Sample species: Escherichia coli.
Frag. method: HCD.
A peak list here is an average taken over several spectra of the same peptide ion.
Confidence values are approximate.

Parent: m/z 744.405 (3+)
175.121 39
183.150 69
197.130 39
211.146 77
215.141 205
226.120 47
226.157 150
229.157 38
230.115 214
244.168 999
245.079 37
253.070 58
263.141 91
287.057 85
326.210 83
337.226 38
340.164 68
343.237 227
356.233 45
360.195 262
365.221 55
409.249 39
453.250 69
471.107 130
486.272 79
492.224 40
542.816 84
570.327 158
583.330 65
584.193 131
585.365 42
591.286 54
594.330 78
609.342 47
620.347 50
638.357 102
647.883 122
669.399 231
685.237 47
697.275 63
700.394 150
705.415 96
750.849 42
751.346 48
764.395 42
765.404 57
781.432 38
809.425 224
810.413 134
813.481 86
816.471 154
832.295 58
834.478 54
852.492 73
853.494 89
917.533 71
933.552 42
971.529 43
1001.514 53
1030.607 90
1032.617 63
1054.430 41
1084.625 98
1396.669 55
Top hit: KNIDVVFTIC(+57.02)DLLDEIVPK
Conf.: 99%
Lower-ranked matches: nothing close
PTMs: carbamidomethylation on C10
Explained intensity: 39%
Bonds covered: 10 of 18
Fragment annotation:
244.17 → y2
343.24 → y3
585.37 → y5
700.39 → y6
813.48 → y7
356.23 → b3
570.33 → b5
669.40 → b6
816.47 → b7
1030.61 → b9
226.16 → y2-H2O
326.21 → y3-NH3
226.12 → b2-NH3
453.25 → b4-H2O